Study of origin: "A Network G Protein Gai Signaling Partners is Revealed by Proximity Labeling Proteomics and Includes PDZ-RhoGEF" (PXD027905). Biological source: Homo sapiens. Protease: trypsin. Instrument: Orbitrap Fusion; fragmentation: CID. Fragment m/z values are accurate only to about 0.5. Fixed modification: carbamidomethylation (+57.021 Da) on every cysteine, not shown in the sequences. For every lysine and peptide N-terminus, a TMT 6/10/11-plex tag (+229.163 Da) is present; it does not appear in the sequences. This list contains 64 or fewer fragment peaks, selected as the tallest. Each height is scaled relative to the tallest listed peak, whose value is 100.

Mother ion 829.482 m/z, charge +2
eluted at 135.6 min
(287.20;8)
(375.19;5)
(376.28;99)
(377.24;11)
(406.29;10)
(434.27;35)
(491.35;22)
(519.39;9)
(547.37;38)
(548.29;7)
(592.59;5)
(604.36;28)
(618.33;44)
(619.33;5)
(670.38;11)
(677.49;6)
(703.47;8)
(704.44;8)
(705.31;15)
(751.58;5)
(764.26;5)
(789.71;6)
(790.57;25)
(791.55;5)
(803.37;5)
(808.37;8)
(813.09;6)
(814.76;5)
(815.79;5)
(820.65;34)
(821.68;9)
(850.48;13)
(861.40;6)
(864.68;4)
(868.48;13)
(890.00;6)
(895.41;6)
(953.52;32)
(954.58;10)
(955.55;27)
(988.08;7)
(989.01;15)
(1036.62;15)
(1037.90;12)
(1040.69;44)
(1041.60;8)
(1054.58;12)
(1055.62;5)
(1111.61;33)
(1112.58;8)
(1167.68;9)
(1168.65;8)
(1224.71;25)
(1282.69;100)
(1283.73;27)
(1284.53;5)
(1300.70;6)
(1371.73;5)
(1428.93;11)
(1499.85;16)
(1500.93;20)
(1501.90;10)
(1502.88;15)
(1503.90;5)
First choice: GFLASYSVIDK
P(correct): 99%
PTMs: only the fixed ones
Theoretical neutral mass: 1656.9493 Da
Explained intensity: 77%
Cleavages seen: 10 of 10
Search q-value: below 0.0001
From protein: Discoidin, CUB and LCCL domain-containing protein 2 (DCBLD2, Q96PD2)
Organism: Homo sapiens
Measured neutral mass: 1656.949 Da
Fragment assignments:
287.20	b1
376.28	y1
377.24	y1 13C
406.29	a2
434.27	b2
491.35	y2
519.39	a3
547.37	b3
548.29	b3 13C
604.36	y3
618.33	b4
619.33	b4 13C
703.47	y4
705.31	b5
790.57	y5
791.55	y5 13C
820.65	parent-18^2
850.48	b6-18
868.48	b6
953.52	y6
954.58	y6 13C
955.55	b7
1036.62	b8-18
1040.69	y7
1041.60	y7 13C
1054.58	b8
1055.62	b8 13C
1111.61	y8
1112.58	y8 13C
1167.68	b9
1168.65	b9 13C
1224.71	y9
1282.69	b10
1283.73	b10 13C
1371.73	y10